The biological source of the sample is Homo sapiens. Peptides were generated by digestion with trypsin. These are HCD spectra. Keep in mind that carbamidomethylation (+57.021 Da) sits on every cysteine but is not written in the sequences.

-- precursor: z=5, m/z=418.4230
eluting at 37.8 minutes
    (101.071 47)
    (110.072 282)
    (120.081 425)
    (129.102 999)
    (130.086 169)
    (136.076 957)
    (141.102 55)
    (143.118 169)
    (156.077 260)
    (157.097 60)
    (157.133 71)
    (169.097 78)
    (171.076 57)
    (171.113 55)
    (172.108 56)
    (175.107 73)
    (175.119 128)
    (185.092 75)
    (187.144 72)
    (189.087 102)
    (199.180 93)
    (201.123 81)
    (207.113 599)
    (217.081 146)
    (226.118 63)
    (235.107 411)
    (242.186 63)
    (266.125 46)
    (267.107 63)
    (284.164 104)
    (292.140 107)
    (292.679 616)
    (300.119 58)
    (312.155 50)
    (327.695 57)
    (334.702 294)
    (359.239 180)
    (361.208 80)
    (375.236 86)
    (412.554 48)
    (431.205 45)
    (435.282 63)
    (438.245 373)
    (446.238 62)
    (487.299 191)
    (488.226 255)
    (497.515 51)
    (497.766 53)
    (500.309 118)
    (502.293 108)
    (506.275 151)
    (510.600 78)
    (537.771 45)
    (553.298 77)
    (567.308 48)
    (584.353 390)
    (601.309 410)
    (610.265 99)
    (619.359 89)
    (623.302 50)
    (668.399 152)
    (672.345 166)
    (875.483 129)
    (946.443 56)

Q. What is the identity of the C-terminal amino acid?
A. The residue is arginine (R).

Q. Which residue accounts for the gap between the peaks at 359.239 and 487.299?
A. With a residue mass of 128.059, glutamine (Q) matches the gap of 128.060.

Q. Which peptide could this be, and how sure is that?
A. TTDLKTDYFKPGHPQALR - 99%

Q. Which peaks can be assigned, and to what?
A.
- Imm-Q, 101.071
- Imm-H, 110.072
- Imm-F, 120.081
- Imm-Y, 136.076
- a2, 175.107
- y1, 175.119
- b2-H2O, 185.092
- TD-CO internal, 189.087
- TD internal, 217.081
- PQ internal, 226.118
- LK internal, 242.186
- y5-NH3^2, 284.164
- PGH internal, 292.140
- y5^2, 292.679
- b3-H2O, 300.119
- y3, 359.239
- y6^2, 361.208
- y8^2, 438.245
- y4, 487.299
- y9^2, 502.293
- y13^3, 510.600
- y14^3, 553.298
- y10-NH3^2, 567.308
- y5, 584.353
- y8, 875.483